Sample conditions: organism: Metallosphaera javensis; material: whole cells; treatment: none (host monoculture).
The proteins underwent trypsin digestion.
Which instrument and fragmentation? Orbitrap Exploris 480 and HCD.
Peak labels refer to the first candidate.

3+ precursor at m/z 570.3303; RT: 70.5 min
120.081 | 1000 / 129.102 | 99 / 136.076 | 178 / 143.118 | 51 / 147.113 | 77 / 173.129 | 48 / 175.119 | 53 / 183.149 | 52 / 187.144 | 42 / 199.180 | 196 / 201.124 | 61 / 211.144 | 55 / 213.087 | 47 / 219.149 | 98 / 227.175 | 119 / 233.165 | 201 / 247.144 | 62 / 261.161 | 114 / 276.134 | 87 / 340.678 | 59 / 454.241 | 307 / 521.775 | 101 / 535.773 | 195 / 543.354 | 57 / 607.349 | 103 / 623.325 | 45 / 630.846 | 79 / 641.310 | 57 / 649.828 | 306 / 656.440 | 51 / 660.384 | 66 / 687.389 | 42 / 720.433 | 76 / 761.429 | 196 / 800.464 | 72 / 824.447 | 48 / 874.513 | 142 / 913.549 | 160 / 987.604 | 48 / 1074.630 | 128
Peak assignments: 147.113 -> y1 +K, 660.384 -> y5, 761.429 -> y6 +T, 874.513 -> y7 +I, 987.604 -> y8 +L, 1074.630 -> y9 +S, 276.134 -> b3 +AGF, 129.102 -> y1-H2O, 120.081 -> imm(F), 136.076 -> imm(Y)
Peptide candidates:
  AGFVFLSLITYRPPK | 0.99
PTMs: none | Elemental formula: C84H129N19O19 | Calculated mass: 1707.9712 Da | Error: -1.3 ppm